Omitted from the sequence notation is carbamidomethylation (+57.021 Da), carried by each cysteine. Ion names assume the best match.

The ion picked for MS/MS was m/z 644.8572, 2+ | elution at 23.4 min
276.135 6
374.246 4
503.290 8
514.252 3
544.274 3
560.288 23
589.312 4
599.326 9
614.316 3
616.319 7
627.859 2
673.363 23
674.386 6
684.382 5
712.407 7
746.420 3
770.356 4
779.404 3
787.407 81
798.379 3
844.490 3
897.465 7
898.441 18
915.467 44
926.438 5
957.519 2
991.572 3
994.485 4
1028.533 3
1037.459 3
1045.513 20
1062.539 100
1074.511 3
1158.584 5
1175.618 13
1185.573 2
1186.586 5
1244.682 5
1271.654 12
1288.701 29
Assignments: 560.288: y5 | 673.363: y6 | 787.407: y7 | 915.467: y8 | 1062.539: y9 | 1175.618: y10 | 374.246: b3 | 957.519: b8 | 898.441: y8-17 | 1045.513: y9-17 | 1158.584: y10-17 | 599.326: b5-17 | 712.407: b6-17 | 1288.701: precursor | 276.135: int(FQ)
Assignment: LLFQNINNNAK - firm, 99%
Modifications: none
Molecular formula: C57H93N17O17
Error: +4.9 ppm
Explained intensity: 78%
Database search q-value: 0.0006
Observed mass: 1287.700 Da
Residues the ladder does not order: N9-K11

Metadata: Sample: Phytophthora nicotianae. The protease here was trypsin. MS instrument: timsTOF Pro.